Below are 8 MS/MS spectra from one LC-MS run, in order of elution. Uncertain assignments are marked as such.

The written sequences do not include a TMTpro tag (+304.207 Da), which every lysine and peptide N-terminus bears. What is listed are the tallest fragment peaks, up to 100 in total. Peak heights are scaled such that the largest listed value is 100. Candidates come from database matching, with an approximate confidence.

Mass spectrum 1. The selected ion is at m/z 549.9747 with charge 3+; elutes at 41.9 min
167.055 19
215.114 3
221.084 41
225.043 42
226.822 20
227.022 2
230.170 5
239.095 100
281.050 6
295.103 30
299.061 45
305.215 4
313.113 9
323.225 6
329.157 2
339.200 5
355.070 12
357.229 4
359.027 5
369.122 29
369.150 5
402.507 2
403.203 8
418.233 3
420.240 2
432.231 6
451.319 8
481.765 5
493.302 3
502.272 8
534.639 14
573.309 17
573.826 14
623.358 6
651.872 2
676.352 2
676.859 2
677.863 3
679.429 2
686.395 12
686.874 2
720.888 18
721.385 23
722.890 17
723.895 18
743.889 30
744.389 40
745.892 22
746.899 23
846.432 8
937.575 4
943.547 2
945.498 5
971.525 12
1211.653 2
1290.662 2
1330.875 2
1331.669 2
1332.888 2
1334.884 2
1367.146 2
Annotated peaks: y2-17 215.11, whole tag 305.22, y3-17 329.16, b3(2+) 339.20, y4 403.20, b1 420.24, b5(2+) 432.23, b6(2+) 481.77, y5 502.27, y6 573.31, b8(2+) 573.83, b9(2+) 623.36, b10(2+) 651.87, y7 686.40, b5-17 846.43, b6-17 945.50, y10 971.53, y12-17 1211.65
Interpretation: S[Formyl]TRGEVLAVGNGR - probable
Share of listed intensity explained: 16% | Bond coverage: 8 of 12

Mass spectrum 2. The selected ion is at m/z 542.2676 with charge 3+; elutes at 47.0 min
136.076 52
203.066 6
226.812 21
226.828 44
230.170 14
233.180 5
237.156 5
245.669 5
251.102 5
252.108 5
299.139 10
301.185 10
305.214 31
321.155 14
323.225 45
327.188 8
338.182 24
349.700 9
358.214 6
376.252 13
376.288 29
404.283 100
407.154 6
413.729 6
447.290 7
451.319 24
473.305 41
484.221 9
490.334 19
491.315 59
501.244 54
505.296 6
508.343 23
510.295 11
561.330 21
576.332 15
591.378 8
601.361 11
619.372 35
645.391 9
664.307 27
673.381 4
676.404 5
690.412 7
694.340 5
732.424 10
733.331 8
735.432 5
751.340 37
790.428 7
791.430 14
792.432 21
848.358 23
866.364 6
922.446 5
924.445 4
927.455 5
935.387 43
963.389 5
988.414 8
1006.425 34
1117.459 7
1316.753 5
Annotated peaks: Y immonium 136.08, SY internal 251.10, whole tag 305.21, y2-17 321.16, y2 338.18, a1 376.29, b1 404.28, b2-18 473.31, y3-17 484.22, b2 491.32, y3 501.24, a3 591.38, b3-18 601.36, b3 619.37, y4 664.31, b4-17 673.38, b4 690.41, y5-18 733.33, y5 751.34, y6 848.36, y7 935.39, y8-18 988.41, y8 1006.43, y9-17 1117.46
Interpretation: VSQASD[Dehydrated]SYYYR - possible; or VSQAS[Dehydrated]DSYYYR - possible

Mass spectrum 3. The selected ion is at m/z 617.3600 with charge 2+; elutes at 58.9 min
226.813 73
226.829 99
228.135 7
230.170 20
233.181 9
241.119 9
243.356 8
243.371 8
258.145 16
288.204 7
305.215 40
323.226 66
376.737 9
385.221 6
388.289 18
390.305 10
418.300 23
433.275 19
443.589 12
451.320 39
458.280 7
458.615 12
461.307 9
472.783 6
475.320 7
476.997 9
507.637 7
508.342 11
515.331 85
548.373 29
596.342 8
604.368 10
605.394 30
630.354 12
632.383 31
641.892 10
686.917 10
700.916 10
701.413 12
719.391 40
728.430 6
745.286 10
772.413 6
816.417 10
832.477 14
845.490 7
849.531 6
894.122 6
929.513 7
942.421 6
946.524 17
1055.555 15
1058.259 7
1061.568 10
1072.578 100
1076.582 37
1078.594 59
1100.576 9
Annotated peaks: y2 288.20, whole tag 305.22, y3-17 385.22, a1 390.31, b1 418.30, b2 475.32, y4 515.33, b3 604.37, y5 630.35, b4 719.39, y7 816.42, b5 832.48, b6 946.52
Interpretation: IGEN[Deamidated]INIR - confident
Share of listed intensity explained: 24% | Bond coverage: 6 of 7

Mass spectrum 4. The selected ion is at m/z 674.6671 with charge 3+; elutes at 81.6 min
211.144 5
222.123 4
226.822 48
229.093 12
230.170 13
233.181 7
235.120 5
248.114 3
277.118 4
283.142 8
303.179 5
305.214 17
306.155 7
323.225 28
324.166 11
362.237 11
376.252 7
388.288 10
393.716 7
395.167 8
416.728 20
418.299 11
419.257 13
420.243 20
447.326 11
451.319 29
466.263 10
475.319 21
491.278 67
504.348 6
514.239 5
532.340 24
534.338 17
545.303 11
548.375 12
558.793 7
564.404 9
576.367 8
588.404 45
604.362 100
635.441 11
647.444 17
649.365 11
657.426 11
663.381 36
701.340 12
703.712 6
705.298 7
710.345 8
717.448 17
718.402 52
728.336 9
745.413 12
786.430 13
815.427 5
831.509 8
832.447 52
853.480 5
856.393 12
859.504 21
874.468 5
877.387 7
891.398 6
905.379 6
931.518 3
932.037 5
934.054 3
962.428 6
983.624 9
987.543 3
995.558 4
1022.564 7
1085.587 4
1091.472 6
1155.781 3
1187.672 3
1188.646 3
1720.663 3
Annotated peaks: whole tag 305.21, y3-18 306.16, y3 324.17, EQH internal 395.17, b1 420.24, b2 491.28, a3 576.37, b3 604.36, b4 718.40, y6 728.34, b5-17 815.43, b5 832.45, y7 891.40, b6 931.52, y8 962.43, y9 1091.47
Interpretation: DAINNVEAYFEQHPA - confident
Share of listed intensity explained: 35% | Bond coverage: 10 of 14 | Specificity: one end was not made by the enzyme

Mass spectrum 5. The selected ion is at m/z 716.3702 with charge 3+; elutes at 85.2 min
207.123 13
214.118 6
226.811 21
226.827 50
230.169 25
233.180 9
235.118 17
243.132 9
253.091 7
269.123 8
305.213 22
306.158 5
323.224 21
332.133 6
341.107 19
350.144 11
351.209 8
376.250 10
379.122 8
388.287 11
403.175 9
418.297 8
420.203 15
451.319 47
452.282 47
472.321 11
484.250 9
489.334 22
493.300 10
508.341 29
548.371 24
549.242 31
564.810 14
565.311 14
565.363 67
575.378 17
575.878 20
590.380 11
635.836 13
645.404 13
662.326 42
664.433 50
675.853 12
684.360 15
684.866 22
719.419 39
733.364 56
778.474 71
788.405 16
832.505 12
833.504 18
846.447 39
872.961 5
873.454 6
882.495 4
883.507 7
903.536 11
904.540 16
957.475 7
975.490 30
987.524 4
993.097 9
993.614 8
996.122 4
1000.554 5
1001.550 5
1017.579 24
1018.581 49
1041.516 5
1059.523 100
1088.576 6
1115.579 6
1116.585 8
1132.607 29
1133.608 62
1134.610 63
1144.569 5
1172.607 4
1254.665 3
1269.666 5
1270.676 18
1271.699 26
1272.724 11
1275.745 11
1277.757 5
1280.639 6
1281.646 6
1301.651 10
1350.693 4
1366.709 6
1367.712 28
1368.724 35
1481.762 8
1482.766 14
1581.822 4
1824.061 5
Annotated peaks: whole tag 305.21, y2 306.16, AN[Ammonia-loss]GD internal 341.11, b1 376.25, y3-17 403.18, y3 420.20, b2 489.33, y4 549.24, b3 590.38, y5 662.33, b4 719.42, y6 733.36, y7 846.45, y8-18 957.48, y8 975.49, b8-18 1041.52, b8 1059.52, y9 1088.58, b9 1172.61, b10 1301.65, b13-17 1581.82
Interpretation: ALTEAN[Ammonia-loss]GDIELAIENMR - likely

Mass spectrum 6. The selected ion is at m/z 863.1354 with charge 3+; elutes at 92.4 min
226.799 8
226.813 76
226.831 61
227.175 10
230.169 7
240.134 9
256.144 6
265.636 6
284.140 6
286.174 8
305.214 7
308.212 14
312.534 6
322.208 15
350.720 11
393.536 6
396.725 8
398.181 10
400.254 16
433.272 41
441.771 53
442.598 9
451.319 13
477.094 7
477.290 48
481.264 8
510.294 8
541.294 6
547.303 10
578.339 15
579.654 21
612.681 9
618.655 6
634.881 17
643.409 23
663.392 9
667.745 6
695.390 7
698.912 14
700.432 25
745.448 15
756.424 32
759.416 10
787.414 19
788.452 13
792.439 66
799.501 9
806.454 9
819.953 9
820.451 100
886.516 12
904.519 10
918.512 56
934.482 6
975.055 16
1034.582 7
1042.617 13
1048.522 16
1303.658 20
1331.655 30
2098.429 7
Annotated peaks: whole tag 305.21, b1 433.27, b3 643.41, b4 700.43, y7 787.41, b5 799.50, y8 934.48, b8 1042.62, y9 1048.52, y11 1331.66
Interpretation: QPIGVTAAITPWNFPAAMIT[Formyl]R - unlikely

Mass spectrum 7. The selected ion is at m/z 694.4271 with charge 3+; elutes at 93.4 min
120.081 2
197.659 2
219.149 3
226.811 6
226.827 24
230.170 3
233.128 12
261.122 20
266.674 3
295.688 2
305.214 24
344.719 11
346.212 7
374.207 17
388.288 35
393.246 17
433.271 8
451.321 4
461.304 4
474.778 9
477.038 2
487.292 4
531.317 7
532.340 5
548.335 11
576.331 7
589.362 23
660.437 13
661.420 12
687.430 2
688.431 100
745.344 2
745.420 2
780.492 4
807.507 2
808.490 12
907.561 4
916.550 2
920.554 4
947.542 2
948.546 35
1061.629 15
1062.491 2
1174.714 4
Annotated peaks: F immonium 120.08, PY-28 internal 233.13, PY internal 261.12, whole tag 305.21, PYI internal 374.21, b1 433.27, y1 451.32, PYII internal 487.29, b2 532.34, y2 548.34, b3 589.36, a4 660.44, y3 661.42, b4 688.43, y4 808.49, y5 907.56, a6 920.55, b6 948.55, b7 1061.63, b8 1174.71
Interpretation: QVGVPYIIVFLN[Ammonia-loss]K - likely

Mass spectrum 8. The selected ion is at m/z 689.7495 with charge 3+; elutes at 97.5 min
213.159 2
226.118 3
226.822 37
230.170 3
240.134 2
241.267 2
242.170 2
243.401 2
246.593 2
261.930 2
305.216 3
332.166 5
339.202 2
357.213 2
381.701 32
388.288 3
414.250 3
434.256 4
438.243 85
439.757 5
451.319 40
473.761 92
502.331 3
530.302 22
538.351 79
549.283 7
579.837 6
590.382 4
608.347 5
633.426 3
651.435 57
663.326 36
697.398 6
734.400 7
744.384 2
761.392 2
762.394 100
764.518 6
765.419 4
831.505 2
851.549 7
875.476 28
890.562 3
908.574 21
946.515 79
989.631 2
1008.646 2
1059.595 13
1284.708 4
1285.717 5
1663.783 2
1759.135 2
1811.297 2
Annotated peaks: VI internal 213.16, whole tag 305.22, IVGS internal 357.21, b1 434.26, y1 451.32, y2 538.35, b2 549.28, y3-18 633.43, y3 651.44, b3 663.33, a4 734.40, b4-18 744.38, b4 762.39, y4 764.52, y5 851.55, b5 875.48, y6-18 890.56, y6 908.57, b6 946.52, y7-18 989.63, b7 1059.60, b10-18 1284.71, b10-18 iso1 1285.72
Interpretation: EDNVIAIVGSLLSK as its M+1 isotope - confident
Share of listed intensity explained: 60% | Bond coverage: 13 of 13

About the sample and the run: Digestion was done with trypsin. MS used: Orbitrap Fusion Lumos.